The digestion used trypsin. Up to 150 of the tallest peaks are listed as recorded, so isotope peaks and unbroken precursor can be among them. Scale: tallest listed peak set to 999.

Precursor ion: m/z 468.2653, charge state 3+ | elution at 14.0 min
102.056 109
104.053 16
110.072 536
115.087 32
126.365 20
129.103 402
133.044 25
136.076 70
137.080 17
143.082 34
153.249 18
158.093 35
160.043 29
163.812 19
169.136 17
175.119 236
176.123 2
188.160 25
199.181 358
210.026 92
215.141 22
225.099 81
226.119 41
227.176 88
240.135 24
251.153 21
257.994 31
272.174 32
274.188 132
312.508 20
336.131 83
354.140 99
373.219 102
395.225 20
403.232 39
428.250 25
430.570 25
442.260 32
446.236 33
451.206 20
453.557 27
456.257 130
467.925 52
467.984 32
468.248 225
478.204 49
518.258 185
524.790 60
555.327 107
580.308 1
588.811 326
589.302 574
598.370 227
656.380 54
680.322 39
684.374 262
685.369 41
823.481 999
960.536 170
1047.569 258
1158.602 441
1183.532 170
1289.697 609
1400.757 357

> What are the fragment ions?
175.119: y(1) +R | 373.219: y(3) +PT | 598.370: y(5) +PK | 823.481: y(7) +PQ | 960.536: y(8) +H | 1047.569: y(9) +S | 588.811: y(10)++ +E | 1289.697: y(11) +L | 430.570: y(11)+++ | 227.176: b(2) +LL | 580.308: b(5) +ESH | 158.093: y(1)-NH3 | 1158.602: y(10)-H2O | 199.181: a(2) | 225.099: int. SH | 226.119: int. PQ | 336.131: int. ESH-H2O | 354.140: int. ESH | 102.056: imm. E | 110.072: imm. H | 176.123: y(1) M+1

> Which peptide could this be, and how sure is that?
LLESHPQPKPTR [confident]